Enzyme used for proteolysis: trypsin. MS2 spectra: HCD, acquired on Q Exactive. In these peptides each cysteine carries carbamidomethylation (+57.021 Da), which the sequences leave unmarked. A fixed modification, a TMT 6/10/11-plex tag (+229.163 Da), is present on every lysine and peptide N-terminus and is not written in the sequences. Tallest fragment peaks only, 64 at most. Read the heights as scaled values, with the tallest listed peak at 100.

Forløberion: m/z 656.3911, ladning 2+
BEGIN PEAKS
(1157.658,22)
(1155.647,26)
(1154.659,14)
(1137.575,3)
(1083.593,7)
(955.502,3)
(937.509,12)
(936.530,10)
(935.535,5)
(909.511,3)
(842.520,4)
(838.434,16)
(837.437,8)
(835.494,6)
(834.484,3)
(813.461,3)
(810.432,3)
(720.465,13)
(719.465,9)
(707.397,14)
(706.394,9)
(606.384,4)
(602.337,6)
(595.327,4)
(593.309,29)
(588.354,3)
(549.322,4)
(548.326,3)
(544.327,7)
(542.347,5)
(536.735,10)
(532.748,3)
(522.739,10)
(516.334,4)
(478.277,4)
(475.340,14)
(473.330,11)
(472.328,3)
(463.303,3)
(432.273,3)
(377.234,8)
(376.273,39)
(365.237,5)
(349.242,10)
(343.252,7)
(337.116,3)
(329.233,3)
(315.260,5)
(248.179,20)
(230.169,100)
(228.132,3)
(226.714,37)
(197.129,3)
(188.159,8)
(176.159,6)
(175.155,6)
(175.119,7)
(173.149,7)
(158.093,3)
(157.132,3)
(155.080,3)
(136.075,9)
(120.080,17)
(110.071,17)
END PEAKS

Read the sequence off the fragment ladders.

The precursor has m/z 656.3911 and charge 2+, which gives a neutral mass of 1310.768 Da.

Take water plus a proton (19.018) as the start and read the y series from the C-terminus:
y1 376.273: +357.255 = K(+229.16)
y2 475.340: +99.067 = V
y3 606.384: +131.044 = M
y4 719.465: +113.081 = L/I
y5 834.484: +115.019 = D
y6 935.535: +101.051 = T
From the last y ion to the intact peptide (MH+): 376.24 = F with the terminal +229.16

Beginning at a proton (1.007), read the b ions from the N-terminus:
b1 377.234: +376.227 = F with the terminal +229.16
b2 478.277: +101.043 = T
b3 593.309: +115.032 = D
b4 706.394: +113.085 = L/I
b5 837.437: +131.043 = M
Between the last b ion and the whole peptide (MH+ - H2O): 456.33 = possibly K(+229.16) + V

Spectrum assigned to FTDLMVK (calc. 1310.767 Da). Telling L from I takes more than these masses.

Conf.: very high
Assignments: {"120.08": "imm(F)", "230.17": "intact tag", "349.24": "a1", "376.27": "y1", "377.23": "b1", "475.34": "y2", "478.28": "b2", "593.31": "b3", "606.38": "y3", "706.39": "b4", "719.47": "y4", "834.48": "y5", "837.44": "b5", "935.54": "y6"}